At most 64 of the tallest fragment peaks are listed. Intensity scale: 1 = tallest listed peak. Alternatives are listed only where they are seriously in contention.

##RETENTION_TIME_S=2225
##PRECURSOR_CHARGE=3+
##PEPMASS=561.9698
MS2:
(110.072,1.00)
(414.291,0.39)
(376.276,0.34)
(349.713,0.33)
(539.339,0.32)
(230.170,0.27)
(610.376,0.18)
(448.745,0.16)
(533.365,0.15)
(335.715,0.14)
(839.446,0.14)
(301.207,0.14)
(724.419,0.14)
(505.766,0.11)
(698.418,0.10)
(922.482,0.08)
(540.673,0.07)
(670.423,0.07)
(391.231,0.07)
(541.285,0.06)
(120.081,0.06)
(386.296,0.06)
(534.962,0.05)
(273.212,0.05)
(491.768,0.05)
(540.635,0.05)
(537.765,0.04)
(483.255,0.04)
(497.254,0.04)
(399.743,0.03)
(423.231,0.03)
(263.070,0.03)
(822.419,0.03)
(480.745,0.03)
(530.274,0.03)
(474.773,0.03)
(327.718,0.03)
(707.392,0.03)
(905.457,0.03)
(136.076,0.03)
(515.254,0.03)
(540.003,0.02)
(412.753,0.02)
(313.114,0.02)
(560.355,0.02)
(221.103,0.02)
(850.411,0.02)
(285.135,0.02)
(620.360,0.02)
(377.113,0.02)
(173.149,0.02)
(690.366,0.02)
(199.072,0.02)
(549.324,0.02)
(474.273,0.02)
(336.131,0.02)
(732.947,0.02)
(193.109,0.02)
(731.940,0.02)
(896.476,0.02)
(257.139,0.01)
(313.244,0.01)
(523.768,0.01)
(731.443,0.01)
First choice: (+229.16)-ALFHM(+15.99)DNAYK(+229.16) (0.99)
Mods: a TMT 6/10/11-plex tag on the N-terminus, oxidation on M5 and a TMT 6/10/11-plex tag on K10
Elemental formula: C71[13C]8H120N16[15N]2O20S
Backbone bonds with an ion: 8 of 9
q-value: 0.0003
Protein: Xanthine dehydrogenase/oxidase (Xdh, P22985)
Residues: 881-890
Neutral mass: 1682.888 Da
Order taken from the database: F3-H4
Explained peaks:
110.072 → imm. H
414.291 → b2
376.276 → y1
349.713 → b4²⁺
539.339 → y2
230.170 → cleaved tag
610.376 → y3
533.365 → a3
839.446 → y5
301.207 → b1
724.419 → y4
698.418 → b4
922.482 → y6-CH4SO
670.423 → a4
120.081 → imm. F
386.296 → a2
273.212 → a1
540.635 → prec-CH4SO³⁺
537.765 → b7²⁺
423.231 → b5²⁺
263.070 → int(M(+15.99)D)
822.419 → y5-NH3
480.745 → b6²⁺
707.392 → y4-NH3
136.076 → imm. Y
285.135 → int(FH)
377.113 → int(M(+15.99)DN)
257.139 → int(FH-CO)

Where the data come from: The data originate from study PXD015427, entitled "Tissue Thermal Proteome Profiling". The sample was taken from Rattus norvegicus. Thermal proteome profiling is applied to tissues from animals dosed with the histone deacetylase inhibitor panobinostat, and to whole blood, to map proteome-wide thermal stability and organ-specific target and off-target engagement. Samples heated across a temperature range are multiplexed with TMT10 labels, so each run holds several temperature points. Cleaved with trypsin. The mass spectrometer used was Q Exactive, with HCD as the fragmentation method.